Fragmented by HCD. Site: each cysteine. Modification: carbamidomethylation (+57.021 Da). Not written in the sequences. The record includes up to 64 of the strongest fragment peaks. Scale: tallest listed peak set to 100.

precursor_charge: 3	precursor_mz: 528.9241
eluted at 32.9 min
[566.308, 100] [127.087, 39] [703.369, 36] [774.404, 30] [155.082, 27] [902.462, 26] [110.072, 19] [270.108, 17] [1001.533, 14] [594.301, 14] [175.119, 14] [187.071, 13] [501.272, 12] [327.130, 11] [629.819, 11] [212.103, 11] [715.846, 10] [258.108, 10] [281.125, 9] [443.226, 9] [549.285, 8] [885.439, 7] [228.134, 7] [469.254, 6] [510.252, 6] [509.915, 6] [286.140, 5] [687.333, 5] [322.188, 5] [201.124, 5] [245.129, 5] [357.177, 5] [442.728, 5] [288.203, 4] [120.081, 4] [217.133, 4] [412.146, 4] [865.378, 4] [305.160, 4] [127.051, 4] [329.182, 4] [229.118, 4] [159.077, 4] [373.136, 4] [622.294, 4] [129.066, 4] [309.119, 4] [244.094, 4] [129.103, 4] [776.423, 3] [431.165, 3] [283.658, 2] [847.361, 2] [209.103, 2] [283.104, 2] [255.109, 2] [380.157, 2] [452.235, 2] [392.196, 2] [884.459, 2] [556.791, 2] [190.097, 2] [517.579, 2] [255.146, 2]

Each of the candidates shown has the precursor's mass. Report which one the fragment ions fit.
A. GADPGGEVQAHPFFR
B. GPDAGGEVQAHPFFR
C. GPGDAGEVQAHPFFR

Best fit: C

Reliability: 0.99
Ions assigned:
  110.072 H immonium
  120.081 F immonium
  127.087 a2
  129.066 internal AG
  155.082 b2
  159.077 internal DA-CO
  175.119 y1
  187.071 internal DA
  201.124 internal EV-CO
  209.103 internal AH
  212.103 b3
  217.133 internal PF-CO
  228.134 internal VQ
  229.118 internal EV
  244.094 internal GDA
  245.129 internal PF
  258.108 internal AGE
  270.108 internal PGD
  283.658 y4^2
  286.140 internal GEV
  305.160 y2-NH3
  309.119 b4-H2O
  322.188 y2
  327.130 b4
  357.177 internal EVQ
  373.136 internal DAGE
  380.157 b5-H2O
  392.196 internal PFF
  443.226 y7-NH3^2
  469.254 y3
  501.272 y8^2
  509.915 y14^3
  510.252 y14^3 iso1
  549.285 y4-NH3
  556.791 y9-H2O^2
  566.308 y4
  594.301 y10^2
  629.819 y11^2
  687.333 y12^2
  703.369 y5
  715.846 y13^2
  774.404 y6
  885.439 y7-NH3
  902.462 y7
  1001.533 y8